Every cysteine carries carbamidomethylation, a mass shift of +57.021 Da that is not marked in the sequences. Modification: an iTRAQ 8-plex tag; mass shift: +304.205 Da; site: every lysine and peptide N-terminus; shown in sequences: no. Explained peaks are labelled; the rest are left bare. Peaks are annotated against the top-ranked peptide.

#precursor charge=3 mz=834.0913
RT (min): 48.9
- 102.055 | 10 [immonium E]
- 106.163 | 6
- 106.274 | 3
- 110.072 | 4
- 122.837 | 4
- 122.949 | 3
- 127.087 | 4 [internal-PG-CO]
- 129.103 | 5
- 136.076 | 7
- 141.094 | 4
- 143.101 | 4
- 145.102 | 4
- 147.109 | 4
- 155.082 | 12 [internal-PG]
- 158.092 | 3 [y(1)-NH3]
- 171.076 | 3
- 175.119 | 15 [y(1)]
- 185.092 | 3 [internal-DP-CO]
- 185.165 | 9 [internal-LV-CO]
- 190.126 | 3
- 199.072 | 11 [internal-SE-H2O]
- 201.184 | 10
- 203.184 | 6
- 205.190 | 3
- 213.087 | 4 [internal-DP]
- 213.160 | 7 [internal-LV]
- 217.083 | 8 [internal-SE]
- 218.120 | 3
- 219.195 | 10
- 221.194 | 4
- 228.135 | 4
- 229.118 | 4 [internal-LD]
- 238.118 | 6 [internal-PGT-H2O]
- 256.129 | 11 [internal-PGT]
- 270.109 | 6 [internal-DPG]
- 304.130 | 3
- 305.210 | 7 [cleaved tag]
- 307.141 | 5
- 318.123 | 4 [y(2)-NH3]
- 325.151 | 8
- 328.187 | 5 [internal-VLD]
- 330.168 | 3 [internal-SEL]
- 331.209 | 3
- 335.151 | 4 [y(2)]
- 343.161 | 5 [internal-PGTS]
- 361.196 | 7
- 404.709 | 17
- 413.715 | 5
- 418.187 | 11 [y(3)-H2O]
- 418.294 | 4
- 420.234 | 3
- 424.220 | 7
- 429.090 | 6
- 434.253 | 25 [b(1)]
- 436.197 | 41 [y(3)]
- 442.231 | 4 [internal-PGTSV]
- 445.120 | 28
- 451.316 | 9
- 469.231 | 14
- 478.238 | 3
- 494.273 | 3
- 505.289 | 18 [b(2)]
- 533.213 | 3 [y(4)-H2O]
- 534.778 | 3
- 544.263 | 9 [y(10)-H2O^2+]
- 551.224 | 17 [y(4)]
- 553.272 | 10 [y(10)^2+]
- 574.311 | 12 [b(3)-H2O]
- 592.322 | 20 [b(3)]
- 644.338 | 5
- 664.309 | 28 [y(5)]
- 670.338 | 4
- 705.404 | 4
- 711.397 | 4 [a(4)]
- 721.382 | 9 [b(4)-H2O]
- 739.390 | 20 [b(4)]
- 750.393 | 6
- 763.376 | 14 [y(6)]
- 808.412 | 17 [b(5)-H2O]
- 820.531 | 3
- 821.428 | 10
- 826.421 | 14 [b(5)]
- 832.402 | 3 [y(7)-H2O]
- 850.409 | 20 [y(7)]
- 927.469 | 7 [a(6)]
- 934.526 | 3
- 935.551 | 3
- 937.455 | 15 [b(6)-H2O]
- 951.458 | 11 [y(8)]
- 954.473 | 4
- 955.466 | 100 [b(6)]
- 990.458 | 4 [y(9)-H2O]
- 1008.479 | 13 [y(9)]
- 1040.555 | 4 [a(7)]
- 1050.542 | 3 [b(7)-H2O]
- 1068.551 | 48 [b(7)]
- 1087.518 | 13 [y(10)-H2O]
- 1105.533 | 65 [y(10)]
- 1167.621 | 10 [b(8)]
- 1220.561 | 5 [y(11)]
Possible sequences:
1. EASFSELVLDPGTSVIDTCR - 99%
Modifications: only the fixed ones; Calculated mass: 2499.2470 Da; Explained intensity: 74%; Backbone bonds with an ion: 19 of 19; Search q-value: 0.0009; Neutral mass: 2499.252 Da

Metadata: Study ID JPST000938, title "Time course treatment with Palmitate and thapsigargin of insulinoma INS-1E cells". Species of origin: Rattus rattus. Conditions of this sample: material: INS-1E insulinoma cells; strain: INS-1E. Enzyme: trypsin. Fragment spectra were generated by HCD and measured on LTQ Orbitrap Velos.